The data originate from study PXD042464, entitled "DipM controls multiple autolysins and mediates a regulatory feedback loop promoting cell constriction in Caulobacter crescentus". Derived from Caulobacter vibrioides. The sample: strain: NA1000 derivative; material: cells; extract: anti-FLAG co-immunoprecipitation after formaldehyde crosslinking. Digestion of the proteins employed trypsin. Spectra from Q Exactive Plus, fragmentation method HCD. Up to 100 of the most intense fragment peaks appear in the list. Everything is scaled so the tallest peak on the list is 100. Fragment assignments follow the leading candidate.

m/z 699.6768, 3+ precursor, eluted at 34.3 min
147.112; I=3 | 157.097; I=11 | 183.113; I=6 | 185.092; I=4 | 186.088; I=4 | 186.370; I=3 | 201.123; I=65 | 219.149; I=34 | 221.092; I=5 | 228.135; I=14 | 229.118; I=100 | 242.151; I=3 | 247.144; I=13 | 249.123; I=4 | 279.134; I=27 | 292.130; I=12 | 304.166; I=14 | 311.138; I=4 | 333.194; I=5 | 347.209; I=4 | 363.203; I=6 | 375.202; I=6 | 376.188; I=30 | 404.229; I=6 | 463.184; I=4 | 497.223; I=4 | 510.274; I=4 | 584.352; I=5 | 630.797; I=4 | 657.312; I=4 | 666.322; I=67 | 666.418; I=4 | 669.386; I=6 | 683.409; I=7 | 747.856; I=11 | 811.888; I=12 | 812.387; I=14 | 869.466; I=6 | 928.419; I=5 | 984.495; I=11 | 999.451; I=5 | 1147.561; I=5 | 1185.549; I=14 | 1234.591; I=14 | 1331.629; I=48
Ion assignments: {"y(1) +K": 147.112, "y(2) +W": 333.194, "y(3) +A": 404.229, "y(5) +HK": 669.386, "y(7) +EA": 869.466, "y(8) +D": 984.495, "y(9) +Y": 1147.561, "y(10) +S": 1234.591, "y(11) +P": 1331.629, "y(11)^2": 666.322, "y(12)^2 +Y": 747.856, "y(14)^2 +GA": 811.888, "b(2) +VE": 229.118, "b(3) +F": 376.188, "y(11)-H2O^2": 657.312, "a(2)": 201.123, "int. VG": 157.097, "int. PS": 185.092, "int. FV-CO": 219.149, "int. VGA": 228.135, "int. FV": 247.144, "int. GAY": 292.130, "int. FVG": 304.166, "int. FVGA": 375.202, "int. PSYD": 463.184, "y(14)^2 iso1": 812.387}
Top candidate: VEFVGAYPSYDEAHKAWK (99%)
Cleavages seen: 13 of 17 | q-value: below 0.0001 | From protein: Inositol monophosphatase (CCNA_00309, A0A0H3C6H7) | Protein positions: 32-49 | Protein's organism: Caulobacter vibrioides | Observed mass: 2096.009 Da | Residues whose order the peaks leave open: V1-E2, G5-A6, E12-A13, H14-K15